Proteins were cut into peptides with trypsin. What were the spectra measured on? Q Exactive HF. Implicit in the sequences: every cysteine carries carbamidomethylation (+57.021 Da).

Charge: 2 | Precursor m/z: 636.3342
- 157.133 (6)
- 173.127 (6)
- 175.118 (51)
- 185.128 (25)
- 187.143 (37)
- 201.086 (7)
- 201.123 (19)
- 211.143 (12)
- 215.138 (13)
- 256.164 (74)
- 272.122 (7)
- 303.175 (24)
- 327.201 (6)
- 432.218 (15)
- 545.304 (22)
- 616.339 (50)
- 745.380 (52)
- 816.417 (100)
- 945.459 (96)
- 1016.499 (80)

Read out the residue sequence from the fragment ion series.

A neutral mass of 1270.654 Da follows from the precursor at m/z 636.3342 with charge 2+.

y ions: C-terminus first, starting mass water plus a proton (19.018):
y1 175.118: +156.100 = R
y? 303.175: +128.057 = a gap that may be Q, or A + G (this step gives no order)
y? 432.218: +129.043 = E
y? 545.304: +113.086 = L/I
y? 616.339: +71.035 = A
y? 745.380: +129.041 = E
y? 816.417: +71.037 = A
y? 945.459: +129.042 = E
y? 1016.499: +71.040 = A
From the final y ion to the full peptide (MH+): 255.16 = a gap that may be R + V (this step gives no order)

b ladder as read from the N-terminus, with a proton (1.007) as the base:
b? 256.164: +255.157 = a gap that may be R + V (this step gives no order)
b? 327.201: +71.037 = A

Result: [gap 255.157]AEAEALE[gap 128.057]R, incomplete where a mass is shown. Leu and Ile weigh the same, so both are written L.

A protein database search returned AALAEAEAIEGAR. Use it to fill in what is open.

- AAL: calculated 255.158, observed 255.157
- GA: calculated 128.059, observed 128.057
Calculated mass 1270.652 Da; observed 1270.654 Da.

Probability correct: 0.99
Marked peaks:
157.133	internal AL-CO
175.118	y1+
185.128	internal AL
201.086	internal AE
256.164	b3+
272.122	internal AEA
303.175	y3+
327.201	b4+
432.218	y4+
545.304	y5+
616.339	y6+
745.380	y7+
816.417	y8+
945.459	y9+
1016.499	y10+